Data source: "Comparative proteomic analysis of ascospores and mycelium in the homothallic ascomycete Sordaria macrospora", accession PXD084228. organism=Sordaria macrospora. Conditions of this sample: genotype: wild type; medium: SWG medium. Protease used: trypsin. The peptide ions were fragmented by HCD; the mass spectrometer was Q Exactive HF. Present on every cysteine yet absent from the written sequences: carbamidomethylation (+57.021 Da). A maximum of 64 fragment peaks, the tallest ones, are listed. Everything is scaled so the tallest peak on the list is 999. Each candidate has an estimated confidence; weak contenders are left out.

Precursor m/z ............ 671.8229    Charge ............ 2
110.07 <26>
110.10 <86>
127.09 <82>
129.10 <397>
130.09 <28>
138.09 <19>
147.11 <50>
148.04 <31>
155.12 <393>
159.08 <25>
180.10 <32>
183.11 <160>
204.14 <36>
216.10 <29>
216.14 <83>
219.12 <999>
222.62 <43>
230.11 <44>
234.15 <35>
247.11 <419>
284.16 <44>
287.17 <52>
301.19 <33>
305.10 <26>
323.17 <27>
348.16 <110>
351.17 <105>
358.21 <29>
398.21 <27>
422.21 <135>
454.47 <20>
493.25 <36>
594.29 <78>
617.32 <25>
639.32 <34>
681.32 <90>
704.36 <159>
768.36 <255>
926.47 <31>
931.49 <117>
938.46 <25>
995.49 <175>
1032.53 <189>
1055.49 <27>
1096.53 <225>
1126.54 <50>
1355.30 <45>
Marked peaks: 147.11 -> y1 +K, 204.14 -> y2 +G, 351.17 -> y3 +M(ox), 422.21 -> y4 +A, 493.25 -> y5 +A, 594.29 -> y6 +T, 681.32 -> y7 +S, 768.36 -> y8 +S, 938.46 -> y10 +GI, 995.49 -> y11 +G, 1096.53 -> y12 +T, 247.11 -> b2 +M(ox)V, 348.16 -> b3 +T, 129.10 -> y1-H2O, 130.09 -> y1-NH3, 287.17 -> y3-CH4SO, 358.21 -> y4-CH4SO, 704.36 -> y8-CH4SO, 931.49 -> y11-CH4SO, 1032.53 -> y12-CH4SO, 183.11 -> b2-CH4SO, 284.16 -> b3-CH4SO, 398.21 -> b5-CH4SO, 219.12 -> a2, 159.08 -> int(TG), 216.10 -> int(TGG)
Proposed sequence: M(ox)VTGGISSTAAM(ox)GK
Confidence in the match: secure, 99%
Modified residues: oxidation on M1 and oxidation on M12; Chemical formula: C53H95N15O21S2; Error: +3.3 ppm; Cleavages seen: 11 of 13; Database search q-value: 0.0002; Protein match: Isocitrate lyase (SMACR_04370, A0A8S8ZJP5); Protein positions: 527-540; Taxon: Sordaria macrospora; Observed mass: 1341.631 Da